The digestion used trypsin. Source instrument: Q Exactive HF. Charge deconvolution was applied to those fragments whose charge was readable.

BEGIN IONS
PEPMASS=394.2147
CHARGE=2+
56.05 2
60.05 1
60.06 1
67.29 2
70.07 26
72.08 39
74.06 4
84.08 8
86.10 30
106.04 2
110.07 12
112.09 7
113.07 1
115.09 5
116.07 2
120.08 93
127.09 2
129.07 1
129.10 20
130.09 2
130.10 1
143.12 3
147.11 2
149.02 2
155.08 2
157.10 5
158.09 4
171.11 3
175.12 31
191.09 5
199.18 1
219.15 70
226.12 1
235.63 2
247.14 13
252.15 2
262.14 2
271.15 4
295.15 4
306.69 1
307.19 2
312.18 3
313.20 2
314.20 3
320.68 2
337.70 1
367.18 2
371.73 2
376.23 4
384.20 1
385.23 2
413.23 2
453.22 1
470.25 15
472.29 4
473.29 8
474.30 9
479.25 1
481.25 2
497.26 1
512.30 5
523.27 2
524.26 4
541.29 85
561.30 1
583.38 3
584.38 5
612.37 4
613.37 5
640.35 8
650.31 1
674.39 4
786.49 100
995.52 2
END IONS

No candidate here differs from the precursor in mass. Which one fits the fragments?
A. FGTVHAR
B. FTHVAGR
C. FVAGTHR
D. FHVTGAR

Answer: C

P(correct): 99%
Peak assignments:
imm. F	120.08
y5	541.29
a2	219.15
imm. V	72.08
y1	175.12
y4	470.25
b2	247.14
imm. H	110.07
y6	640.35
imm. R-NH3	112.09
y2-NH3	295.15
imm. T	74.06
y5-NH3	524.26
y1-NH3	158.09
y5²⁺	271.15
VA-CO internal	143.12
y2	312.18
VA internal	171.11
y5-H2O	523.27
y5-H2O²⁺	262.14
y6²⁺	320.68
AGTH internal	367.18
y3	413.23
y4²⁺	235.63
y4-NH3	453.22
AG internal	129.07